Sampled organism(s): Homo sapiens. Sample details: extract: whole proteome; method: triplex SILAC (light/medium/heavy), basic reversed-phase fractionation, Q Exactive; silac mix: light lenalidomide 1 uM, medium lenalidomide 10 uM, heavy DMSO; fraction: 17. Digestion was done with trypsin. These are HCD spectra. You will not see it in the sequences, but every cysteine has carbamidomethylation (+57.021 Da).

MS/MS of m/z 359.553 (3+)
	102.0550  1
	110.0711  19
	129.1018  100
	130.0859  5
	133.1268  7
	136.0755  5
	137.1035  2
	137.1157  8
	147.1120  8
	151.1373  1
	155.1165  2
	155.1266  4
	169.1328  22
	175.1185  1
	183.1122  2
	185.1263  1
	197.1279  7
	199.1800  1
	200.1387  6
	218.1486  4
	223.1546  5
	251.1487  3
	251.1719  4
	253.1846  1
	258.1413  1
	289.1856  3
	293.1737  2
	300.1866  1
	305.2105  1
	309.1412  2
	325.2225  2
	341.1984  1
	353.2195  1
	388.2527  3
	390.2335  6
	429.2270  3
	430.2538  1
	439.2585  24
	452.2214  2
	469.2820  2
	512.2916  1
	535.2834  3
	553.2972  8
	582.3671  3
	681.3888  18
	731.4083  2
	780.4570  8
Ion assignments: y1 +K (147.1120), y2 +A (218.1486), y3 +A (289.1856), y4 +T (390.2335), y5 +Y (553.2972), y6 +K (681.3888), y6^2 (341.1984), y7 +V (780.4570), y8^2 +P (439.2585), y8^3 (293.1737), b2 +AK (200.1387), b8^2 (430.2538), y1-H2O (129.1018), y1-NH3 (130.0859), y5-H2O (535.2834), b2-NH3 (183.1122), int(KPV) (325.2225), imm Y (136.0755)
Matches:
* AKPVKYTAAK (0.99)
Modifications: none | Formula: C50H85N13O13 | Matched intensity: 65% | Taxon: Homo sapiens | Precursor neutral mass: 1075.637 Da